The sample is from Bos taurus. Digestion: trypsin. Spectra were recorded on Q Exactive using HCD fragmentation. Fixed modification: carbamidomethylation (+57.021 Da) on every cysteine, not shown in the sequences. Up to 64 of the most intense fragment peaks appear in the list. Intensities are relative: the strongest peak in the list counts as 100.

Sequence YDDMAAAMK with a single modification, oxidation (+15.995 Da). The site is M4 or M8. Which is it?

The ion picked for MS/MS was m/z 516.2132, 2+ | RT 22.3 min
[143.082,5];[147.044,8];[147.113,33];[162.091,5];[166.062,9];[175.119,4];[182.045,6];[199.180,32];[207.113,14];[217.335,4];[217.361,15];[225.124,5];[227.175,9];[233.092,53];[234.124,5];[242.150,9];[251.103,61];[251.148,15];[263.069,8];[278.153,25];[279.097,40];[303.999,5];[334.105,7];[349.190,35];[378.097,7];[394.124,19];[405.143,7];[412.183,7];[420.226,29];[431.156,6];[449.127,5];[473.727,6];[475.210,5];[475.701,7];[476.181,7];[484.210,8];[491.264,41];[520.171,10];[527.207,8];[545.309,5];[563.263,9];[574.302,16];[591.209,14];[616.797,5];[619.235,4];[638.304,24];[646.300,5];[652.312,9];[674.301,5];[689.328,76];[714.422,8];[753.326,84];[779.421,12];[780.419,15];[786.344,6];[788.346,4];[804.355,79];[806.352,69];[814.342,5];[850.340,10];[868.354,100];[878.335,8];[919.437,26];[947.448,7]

The signal assigned to y3 at 349.190, y4 at 420.226 and y5 at 491.264 is compatible with M4 and not with M8. Position of the modification: M4. Written out: YDDM[Oxidation]AAAMK.

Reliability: 0.99
Ions assigned:
147.113 → y1
278.153 → y2
349.190 → y3
420.226 → y4
491.264 → y5
638.304 → y6
753.326 → y7
868.354 → y8
279.097 → b2
394.124 → b3
574.302 → y6-CH4SO
689.328 → y7-CH4SO
804.355 → y8-CH4SO
850.340 → y8-H2O
619.235 → b6-CH4SO
251.103 → a2
484.210 → precursor-CH4SO(2+)
143.082 → internal AA
263.069 → internal DM[Oxidation]
334.105 → internal DM[Oxidation]A
378.097 → internal DDM[Oxidation]
405.143 → internal DM[Oxidation]AA